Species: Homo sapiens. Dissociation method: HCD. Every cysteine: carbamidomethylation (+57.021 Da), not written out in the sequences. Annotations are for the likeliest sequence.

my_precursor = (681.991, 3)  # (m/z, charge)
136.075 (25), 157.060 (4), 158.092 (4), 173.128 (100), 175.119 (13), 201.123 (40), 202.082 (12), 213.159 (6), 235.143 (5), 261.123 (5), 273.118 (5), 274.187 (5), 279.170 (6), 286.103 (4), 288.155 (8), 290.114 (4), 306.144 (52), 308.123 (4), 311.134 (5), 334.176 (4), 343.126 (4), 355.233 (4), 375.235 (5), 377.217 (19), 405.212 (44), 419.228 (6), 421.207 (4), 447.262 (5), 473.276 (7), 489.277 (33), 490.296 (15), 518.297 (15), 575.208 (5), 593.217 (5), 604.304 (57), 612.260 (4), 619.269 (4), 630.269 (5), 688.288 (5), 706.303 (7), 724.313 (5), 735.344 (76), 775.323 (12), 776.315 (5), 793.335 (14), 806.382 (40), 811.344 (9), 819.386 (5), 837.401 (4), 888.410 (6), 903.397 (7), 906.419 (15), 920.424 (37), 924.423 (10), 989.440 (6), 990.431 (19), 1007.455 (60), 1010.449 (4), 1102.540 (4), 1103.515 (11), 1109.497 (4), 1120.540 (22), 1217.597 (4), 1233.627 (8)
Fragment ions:
- 175.119: y1 +R
- 274.187: y2 +V
- 375.235: y3 +T
- 489.277: y4 +N
- 604.304: y5 +D
- 735.344: y6 +M
- 806.382: y7 +A
- 920.424: y8 +N
- 1007.455: y9 +S
- 1120.540: y10 +L
- 1233.627: y11 +L
- 201.123: b2 +SL
- 288.155: b3 +S
- 811.344: b8
- 924.423: b9 +L
- 158.092: y1-NH3
- 903.397: y8-NH3
- 989.440: y9-H2O
- 990.431: y9-NH3
- 1103.515: y10-NH3
- 630.269: b7-H2O
- 793.335: b8-H2O
- 906.419: b9-H2O
- 173.128: a2
- 202.082: SN internal
- 273.118: SNA internal
- 290.114: GSY-H2O internal
- 308.123: GSY internal
- 421.207: GSYL internal
- 136.075: Imm-Y
Sequences that fit:
  SLSSEGSYLLSNAMDNTVR - confident
Theoretical neutral mass: 2042.9579 Da | Organism: Homo sapiens